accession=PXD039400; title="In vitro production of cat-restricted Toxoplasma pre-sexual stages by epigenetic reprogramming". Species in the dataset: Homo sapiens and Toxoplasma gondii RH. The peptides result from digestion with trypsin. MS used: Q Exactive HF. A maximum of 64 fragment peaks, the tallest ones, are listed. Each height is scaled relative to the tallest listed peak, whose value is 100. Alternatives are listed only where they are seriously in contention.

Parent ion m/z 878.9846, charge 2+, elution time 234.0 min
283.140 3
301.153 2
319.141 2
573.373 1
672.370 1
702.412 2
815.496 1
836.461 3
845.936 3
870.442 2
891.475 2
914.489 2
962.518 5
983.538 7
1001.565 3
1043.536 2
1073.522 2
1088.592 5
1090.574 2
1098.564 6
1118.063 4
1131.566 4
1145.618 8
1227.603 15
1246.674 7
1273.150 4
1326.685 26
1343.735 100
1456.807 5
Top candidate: ATQLPTGSWLEVSVLR
Confidence: 99%
PTMs: none; Calculated mass: 1755.9519 Da; Cleavages seen: 9 of 15; Residues whose order the peaks leave open: A1-Q3, V12-R16
Peak identities:
ion	m/z
y5	573.373
y6	702.412
y7	815.496
y8	1001.565
y9	1088.592
y10	1145.618
y11	1246.674
y12	1343.735
y12^2+	672.370
y13	1456.807
b3	301.153
y12-NH3	1326.685
b3-H2O	283.140